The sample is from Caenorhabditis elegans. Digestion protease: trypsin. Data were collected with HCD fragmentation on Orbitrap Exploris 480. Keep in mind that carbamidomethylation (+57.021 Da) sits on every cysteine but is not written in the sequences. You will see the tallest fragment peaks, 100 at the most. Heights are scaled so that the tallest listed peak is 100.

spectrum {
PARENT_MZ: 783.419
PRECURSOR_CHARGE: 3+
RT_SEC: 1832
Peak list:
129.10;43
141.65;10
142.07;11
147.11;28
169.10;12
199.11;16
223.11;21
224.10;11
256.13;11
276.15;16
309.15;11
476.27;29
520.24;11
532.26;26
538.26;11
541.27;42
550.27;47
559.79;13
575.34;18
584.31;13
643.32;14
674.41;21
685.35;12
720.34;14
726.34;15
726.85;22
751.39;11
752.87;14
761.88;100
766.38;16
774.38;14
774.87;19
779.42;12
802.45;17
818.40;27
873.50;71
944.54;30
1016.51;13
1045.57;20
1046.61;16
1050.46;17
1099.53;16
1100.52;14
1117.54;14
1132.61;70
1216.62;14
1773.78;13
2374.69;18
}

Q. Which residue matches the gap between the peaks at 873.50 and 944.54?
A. The separation is 71.04, consistent with alanine (A) at residue mass 71.04.

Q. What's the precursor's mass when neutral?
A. Subtract 1.00728 from the m/z and multiply the result by 3: 2347.235 Da.

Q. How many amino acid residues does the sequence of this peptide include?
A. A total of 23 residues.

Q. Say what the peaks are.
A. y1 at 147.11, y2 at 276.15, y4 at 476.27, y5 at 575.34, y6 at 674.41, y8 at 873.50, y9 at 944.54, y10 at 1045.57, y11 at 1132.61, b8 at 818.40, b10 at 1016.51, b11 at 1117.54, b12 at 1216.62, y1-H2O at 129.10, b11-H2O at 1099.53, b11-NH3 at 1100.52, b11-H2O++ at 550.27, b13-H2O++ at 643.32, int. PT at 199.11, int. GPT at 256.13

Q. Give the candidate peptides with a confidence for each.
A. KQTTTSNGPTTVSTAAQVVTVEK
Match probability: 90%